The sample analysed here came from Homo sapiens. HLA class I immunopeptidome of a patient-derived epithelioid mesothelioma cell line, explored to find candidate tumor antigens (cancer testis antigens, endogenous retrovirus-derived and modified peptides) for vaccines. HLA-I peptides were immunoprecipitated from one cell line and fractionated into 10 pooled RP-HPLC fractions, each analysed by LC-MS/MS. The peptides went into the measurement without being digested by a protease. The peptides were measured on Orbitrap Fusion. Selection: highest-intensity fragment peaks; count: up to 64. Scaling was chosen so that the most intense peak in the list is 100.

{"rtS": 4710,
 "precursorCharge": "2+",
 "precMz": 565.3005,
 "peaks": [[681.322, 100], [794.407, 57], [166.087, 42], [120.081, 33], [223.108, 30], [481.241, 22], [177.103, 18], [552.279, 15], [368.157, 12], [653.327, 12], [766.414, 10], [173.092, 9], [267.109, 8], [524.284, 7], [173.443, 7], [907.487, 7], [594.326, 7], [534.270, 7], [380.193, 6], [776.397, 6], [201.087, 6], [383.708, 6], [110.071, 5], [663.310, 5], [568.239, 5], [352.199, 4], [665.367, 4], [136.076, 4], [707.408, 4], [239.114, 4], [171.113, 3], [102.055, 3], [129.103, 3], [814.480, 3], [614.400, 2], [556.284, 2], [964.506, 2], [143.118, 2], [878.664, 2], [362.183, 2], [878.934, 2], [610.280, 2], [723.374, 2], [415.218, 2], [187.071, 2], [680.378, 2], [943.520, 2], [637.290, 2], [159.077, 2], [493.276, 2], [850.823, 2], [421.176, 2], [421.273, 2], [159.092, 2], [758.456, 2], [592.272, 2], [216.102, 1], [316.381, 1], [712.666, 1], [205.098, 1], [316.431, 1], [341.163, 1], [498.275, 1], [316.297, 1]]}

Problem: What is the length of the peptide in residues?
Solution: Length: 10 residues.

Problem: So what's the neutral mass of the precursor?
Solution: First m/z − 1.00728, then × 2: 1128.586 Da.

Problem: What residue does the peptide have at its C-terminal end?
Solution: F, phenylalanine.

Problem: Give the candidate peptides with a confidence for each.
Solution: AEITHEIIGF - 0.99

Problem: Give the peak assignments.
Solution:
| m/z | ion |
|---|---|
| 681.322 | b6 |
| 794.407 | b7 |
| 166.087 | y1 |
| 120.081 | imm. F |
| 223.108 | y2 |
| 481.241 | internal EITH |
| 552.279 | b5 |
| 368.157 | internal THE |
| 653.327 | a6 |
| 766.414 | a7 |
| 173.092 | a2 |
| 267.109 | internal HE |
| 524.284 | a5 |
| 907.487 | b8 |
| 534.270 | b5-H2O |
| 380.193 | internal HEI |
| 776.397 | b7-H2O |
| 201.087 | b2 |
| 110.071 | imm. H |
| 663.310 | b6-H2O |
| 352.199 | internal ITH |
| 239.114 | internal TH |
| 171.113 | internal IG |
| 102.055 | imm. E |
| 964.506 | b9 |
| 143.118 | internal IG-CO |
| 362.183 | internal HEI-H2O |
| 415.218 | b4 |
| 493.276 | internal HEII |
| 205.098 | y2-H2O |
| 341.163 | b6 2+ |

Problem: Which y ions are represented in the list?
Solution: y1 and y2.

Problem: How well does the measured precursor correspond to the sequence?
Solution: Expected m/z 565.2980; deviation +4.4 ppm.

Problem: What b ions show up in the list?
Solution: b2, b4, b5, b6, b7, b8 and b9.